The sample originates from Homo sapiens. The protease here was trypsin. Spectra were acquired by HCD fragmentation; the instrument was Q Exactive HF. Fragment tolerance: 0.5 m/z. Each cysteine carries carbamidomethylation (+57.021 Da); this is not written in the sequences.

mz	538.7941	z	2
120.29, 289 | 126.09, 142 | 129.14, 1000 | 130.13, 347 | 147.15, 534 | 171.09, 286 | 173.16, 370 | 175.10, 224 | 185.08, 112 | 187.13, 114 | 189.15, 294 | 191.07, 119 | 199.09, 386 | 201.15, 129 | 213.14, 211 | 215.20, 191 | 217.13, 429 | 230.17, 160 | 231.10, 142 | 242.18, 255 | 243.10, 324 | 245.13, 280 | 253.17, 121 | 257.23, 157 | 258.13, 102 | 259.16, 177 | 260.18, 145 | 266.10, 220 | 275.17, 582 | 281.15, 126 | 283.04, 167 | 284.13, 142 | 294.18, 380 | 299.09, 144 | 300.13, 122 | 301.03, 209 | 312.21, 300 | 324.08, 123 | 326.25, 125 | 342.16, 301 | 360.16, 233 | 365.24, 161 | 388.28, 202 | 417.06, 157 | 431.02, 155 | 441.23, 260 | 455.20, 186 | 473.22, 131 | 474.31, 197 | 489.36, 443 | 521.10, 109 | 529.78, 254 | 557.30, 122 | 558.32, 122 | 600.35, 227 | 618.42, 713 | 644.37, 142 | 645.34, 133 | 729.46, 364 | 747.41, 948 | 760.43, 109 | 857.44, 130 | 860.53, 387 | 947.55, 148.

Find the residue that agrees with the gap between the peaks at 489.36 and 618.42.
The difference is 129.06, which corresponds to glutamate (E), residue mass 129.04.

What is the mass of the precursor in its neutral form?
That works out to 1075.574 Da: (m/z − 1.00728) × 2.

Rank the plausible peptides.
ESLEETLKK
Posterior probability: 99%

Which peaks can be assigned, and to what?
147.15 is y(1) +K, 275.17 is y(2) +K, 388.28 is y(3) +L, 489.36 is y(4) +T, 618.42 is y(5) +E, 747.41 is y(6) +E, 860.53 is y(7) +L, 431.02 is y(7)++, 947.55 is y(8) +S, 474.31 is y(8)++, 217.13 is b(2) +ES, 129.14 is y(1)-H2O, 257.23 is y(2)-H2O, 600.35 is y(5)-H2O, 199.09 is b(2)-H2O, 312.21 is b(3)-H2O, 441.23 is b(4)-H2O, 189.15 is a(2), 529.78 is precursor-H2O++